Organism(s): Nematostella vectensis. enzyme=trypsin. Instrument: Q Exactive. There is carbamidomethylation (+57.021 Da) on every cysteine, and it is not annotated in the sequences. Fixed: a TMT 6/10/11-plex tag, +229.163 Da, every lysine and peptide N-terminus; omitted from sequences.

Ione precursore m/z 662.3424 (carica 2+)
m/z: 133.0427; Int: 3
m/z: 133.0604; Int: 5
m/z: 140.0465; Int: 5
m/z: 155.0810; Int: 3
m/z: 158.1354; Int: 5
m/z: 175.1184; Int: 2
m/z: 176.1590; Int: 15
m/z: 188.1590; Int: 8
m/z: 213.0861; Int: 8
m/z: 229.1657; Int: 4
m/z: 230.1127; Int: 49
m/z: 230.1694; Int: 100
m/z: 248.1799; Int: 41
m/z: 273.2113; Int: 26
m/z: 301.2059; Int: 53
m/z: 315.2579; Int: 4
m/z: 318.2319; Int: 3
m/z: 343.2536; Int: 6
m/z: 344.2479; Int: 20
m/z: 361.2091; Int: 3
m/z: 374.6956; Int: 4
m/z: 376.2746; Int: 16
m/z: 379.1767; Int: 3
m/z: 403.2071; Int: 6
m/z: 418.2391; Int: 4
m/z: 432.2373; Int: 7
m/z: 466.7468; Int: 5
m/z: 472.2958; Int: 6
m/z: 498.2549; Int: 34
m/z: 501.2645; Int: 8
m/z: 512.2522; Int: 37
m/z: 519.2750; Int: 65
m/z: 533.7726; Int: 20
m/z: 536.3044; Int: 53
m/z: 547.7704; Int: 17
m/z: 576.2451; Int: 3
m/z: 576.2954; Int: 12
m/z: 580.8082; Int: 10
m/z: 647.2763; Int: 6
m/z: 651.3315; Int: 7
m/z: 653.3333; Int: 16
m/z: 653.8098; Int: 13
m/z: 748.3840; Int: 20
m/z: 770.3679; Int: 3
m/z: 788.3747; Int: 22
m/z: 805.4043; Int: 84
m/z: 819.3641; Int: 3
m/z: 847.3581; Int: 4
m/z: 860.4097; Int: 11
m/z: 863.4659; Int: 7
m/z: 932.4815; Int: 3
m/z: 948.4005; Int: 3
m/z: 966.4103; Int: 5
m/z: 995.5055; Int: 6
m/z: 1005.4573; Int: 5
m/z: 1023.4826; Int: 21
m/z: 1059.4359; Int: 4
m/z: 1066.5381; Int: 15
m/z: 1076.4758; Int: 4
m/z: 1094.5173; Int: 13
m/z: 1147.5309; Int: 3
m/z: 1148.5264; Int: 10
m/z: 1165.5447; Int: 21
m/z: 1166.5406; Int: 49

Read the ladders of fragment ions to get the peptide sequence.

The precursor's neutral mass is 1322.670 Da, given m/z 662.3424 and charge 2+.

The y series goes from the C-terminus, and its starting value is water plus a proton (19.018):
y1 376.2746: +357.2568 = K(+229.16)
y2 536.3044: +160.0298 = C(+57.02)
y3 651.3315: +115.0271 = D
y4 748.3840: +97.0525 = P
y5 805.4043: +57.0203 = G
y ion 1023.4826: +218.0783 = a gap (could be A + M(+15.99), or M + S, in either order)
Subtracting the last y ion from MH+: 300.19 = A with the terminal +229.16

Start at 1.007 (a proton) and follow the b series from the N-terminus:
b1 301.2059: +300.1986 = A with the terminal +229.16
b ion 519.2750: +218.0691 = a gap (could be A + M(+15.99), or M + S, in either order)
b ion 576.2954: +57.0204 = G
b ion 788.3747: +212.0793 = a gap (could be D + P, in either order)
b ion 948.4005: +160.0258 = C(+57.02)
Beyond the last b ion, up to the whole peptide (MH+, less water): 357.27 = K(+229.16)

These steps get as far as A[218.0691]GPDCK, leaving the gaps open.

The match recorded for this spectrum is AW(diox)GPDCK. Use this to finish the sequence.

Gap 218.0691 -> W(diox) (218.069)
Whole peptide: calculated 1322.669 Da, measured 1322.670.

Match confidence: good
Peak assignments: 133.0427 [imm. C(cam)]; 155.0810 [int GP]; 213.0861 [int PD]; 230.1694 [tag ion]; 273.2113 [a1]; 301.2059 [b1]; 374.6956 [y4^2]; 376.2746 [y1]; 403.2071 [y5^2]; 501.2645 [b2-18]; 519.2750 [b2]; 536.3044 [y2]; 576.2954 [b3]; 651.3315 [y3]; 653.3333 [prec-18^2]; 748.3840 [y4]; 770.3679 [b5-18]; 788.3747 [b5]; 805.4043 [y5]; 948.4005 [b6]; 1005.4573 [y6-18]; 1023.4826 [y6]